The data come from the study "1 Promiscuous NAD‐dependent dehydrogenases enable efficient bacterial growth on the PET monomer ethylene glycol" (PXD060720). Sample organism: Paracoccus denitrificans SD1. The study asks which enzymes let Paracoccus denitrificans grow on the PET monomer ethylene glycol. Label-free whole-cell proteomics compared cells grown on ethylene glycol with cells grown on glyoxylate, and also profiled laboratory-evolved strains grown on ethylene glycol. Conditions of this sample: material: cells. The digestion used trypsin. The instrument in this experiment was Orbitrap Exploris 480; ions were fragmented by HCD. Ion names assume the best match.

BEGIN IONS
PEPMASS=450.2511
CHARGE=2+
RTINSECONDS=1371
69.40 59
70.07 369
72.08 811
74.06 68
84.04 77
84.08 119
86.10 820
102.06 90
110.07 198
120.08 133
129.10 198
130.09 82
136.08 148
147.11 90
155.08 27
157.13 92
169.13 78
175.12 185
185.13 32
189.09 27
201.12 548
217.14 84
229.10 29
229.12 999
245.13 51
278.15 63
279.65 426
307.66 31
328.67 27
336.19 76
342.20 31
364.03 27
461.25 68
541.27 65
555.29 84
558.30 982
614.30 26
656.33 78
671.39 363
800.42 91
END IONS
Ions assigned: {"175.12": "y1", "461.25": "y4", "558.30": "y5", "279.65": "y5++", "671.39": "y6", "336.19": "y6++", "800.42": "y7", "229.12": "b2", "342.20": "b3", "541.27": "y5-NH3", "201.12": "a2", "70.07": "imm. P", "72.08": "imm. V", "84.04": "imm. E-H2O", "86.10": "imm. L/I", "102.06": "imm. E"}
Proposed sequence: VELPSQAR
Match confidence: 0.99
Monoisotopic mass: 898.4872 Da
Share of listed intensity explained: 76%
Species: Paracoccus denitrificans
Precursor neutral mass: 898.488 Da
Order taken from the database: S5-A7